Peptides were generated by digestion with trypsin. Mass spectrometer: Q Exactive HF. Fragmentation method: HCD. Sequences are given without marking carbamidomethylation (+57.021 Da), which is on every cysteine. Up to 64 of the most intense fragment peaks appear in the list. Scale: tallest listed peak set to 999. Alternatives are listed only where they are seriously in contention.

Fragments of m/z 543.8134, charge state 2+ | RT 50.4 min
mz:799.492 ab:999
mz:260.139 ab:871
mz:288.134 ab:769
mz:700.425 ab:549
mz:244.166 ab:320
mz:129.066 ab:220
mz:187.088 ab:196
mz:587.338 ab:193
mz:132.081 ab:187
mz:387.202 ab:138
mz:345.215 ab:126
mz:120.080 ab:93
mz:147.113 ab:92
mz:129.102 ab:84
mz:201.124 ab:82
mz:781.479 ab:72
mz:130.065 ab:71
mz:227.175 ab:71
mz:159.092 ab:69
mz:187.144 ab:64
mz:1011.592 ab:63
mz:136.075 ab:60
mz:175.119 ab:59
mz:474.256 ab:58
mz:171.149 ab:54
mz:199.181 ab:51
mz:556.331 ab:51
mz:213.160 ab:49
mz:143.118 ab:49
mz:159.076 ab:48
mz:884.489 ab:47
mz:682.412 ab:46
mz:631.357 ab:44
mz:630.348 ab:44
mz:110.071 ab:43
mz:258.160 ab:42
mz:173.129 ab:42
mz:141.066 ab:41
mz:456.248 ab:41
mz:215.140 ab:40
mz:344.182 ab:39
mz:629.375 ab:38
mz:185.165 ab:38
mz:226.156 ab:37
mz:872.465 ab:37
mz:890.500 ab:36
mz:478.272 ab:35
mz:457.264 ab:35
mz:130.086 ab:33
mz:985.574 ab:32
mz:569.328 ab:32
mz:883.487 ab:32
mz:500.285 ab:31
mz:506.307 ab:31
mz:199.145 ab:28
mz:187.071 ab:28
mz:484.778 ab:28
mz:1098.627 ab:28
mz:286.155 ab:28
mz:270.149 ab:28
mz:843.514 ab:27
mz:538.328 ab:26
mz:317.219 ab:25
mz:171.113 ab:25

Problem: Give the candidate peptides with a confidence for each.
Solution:
* TWVLLETPK (0.99)

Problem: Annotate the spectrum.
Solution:
- y1-H2O, 129.102
- y1-NH3, 130.086
- y1, 147.113
- immonium W, 159.092
- internal VL-CO, 185.165
- internal LL-CO, 199.181
- internal VL, 213.160
- y2-H2O, 226.156
- internal LL, 227.175
- y2, 244.166
- internal WV-CO, 258.160
- a2, 260.139
- internal WV, 286.155
- b2, 288.134
- internal LET, 344.182
- y3, 345.215
- b3, 387.202
- y4-H2O, 456.248
- internal LLET, 457.264
- y4, 474.256
- y8-NH3++, 484.778
- b4, 500.285
- y5-H2O, 569.328
- y5, 587.338
- y6-H2O, 682.412
- y6, 700.425
- y7-H2O, 781.479
- y7, 799.492
- y8, 985.574

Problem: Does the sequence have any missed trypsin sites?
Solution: Zero.